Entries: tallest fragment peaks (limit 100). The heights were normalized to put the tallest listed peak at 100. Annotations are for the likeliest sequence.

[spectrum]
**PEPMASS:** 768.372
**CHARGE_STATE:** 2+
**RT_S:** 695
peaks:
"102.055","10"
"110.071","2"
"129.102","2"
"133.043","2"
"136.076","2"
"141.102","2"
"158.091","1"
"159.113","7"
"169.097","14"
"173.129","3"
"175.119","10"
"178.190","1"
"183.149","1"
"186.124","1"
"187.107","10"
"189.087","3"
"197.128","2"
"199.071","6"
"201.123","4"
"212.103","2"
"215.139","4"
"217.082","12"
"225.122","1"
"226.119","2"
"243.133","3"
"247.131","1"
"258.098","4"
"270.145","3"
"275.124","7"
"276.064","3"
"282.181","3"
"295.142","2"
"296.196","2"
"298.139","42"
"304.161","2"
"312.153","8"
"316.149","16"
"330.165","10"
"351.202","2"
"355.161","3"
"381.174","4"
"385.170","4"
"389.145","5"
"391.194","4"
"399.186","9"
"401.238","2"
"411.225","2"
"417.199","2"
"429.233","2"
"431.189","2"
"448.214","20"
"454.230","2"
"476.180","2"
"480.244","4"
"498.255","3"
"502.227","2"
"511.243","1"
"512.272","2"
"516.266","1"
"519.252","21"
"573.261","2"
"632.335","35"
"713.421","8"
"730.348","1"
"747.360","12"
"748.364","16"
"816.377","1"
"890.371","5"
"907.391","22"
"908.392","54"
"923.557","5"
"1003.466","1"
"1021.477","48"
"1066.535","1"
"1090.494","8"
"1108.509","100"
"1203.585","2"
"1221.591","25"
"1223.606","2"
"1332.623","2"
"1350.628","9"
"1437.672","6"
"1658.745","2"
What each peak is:
immonium E: 102.06
immonium C(cam): 133.04
y(1)-NH3: 158.09
a(2): 159.11
b(2)-H2O: 169.10
y(1): 175.12
b(2): 187.11
b(3)-H2O: 298.14
y(2): 304.16
SEL-H2O internal: 312.15
b(3): 316.15
SEL internal: 330.17
LC[+57.0215]D internal: 389.15
y(3): 391.19
a(4): 401.24
b(4)-H2O: 411.23
SELS internal: 417.20
b(4): 429.23
y(4)-NH3: 431.19
y(4): 448.21
SLC[+57.0215]D internal: 476.18
b(5)-H2O: 498.26
y(5)-NH3: 502.23
b(5): 516.27
y(5): 519.25
y(6): 632.34
y(7): 747.36
y(8)-NH3: 890.37
y(8): 907.39
Leading candidate: VSELSLC[+57.0215]DLAGSER
Confidence: 99%
Formula: C62H106N18O25S
Bonds covered: 12 of 13
Neutral mass: 1534.729 Da
Order not shown by the fragments: V1-S2

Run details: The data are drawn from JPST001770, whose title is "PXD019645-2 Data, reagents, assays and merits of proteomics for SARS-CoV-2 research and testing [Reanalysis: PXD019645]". Cell line proteomes, deep-scale with peptide fractionation; LC-MS/MS on an Orbitrap Fusion Lumos; reanalysed with MaxQuant. Digestion was done with trypsin. Instrument | Orbitrap Fusion Lumos.